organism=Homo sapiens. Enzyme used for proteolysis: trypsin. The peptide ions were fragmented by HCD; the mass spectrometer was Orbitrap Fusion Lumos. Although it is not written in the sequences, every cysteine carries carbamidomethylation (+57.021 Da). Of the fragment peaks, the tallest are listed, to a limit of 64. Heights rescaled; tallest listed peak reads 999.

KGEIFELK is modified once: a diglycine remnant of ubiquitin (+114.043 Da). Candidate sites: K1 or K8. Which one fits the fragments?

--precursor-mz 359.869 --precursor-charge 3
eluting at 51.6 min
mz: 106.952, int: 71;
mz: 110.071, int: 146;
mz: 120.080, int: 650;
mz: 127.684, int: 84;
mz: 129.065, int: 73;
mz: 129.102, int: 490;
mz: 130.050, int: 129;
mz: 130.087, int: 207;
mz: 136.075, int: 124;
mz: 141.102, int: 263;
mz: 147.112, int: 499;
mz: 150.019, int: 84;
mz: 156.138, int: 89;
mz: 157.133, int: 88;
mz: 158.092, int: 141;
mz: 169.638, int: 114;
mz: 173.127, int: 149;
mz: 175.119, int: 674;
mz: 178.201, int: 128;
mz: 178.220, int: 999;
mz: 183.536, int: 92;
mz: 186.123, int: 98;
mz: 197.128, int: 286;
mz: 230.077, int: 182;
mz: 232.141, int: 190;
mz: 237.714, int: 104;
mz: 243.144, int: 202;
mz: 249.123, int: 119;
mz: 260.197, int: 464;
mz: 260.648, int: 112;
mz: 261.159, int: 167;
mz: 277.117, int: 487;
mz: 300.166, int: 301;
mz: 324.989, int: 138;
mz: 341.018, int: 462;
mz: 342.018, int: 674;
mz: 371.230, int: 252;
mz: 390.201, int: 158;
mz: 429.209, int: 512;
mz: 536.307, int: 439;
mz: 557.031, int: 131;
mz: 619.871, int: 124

K[+114.0429]GEIFELK, modified at K1. Putting the modification on K1 matches y1 at 147.112, y2 at 260.197 and b3 at 429.209; putting it on K8 does not.

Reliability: 99%
Fragment assignments: 120.08: immonium F | 129.10: y1-H2O | 130.09: y1-NH3 | 147.11: y1 | 260.20: y2 | 300.17: b2 | 371.23: y3-H2O | 390.20: internal EIF | 429.21: b3 | 536.31: y4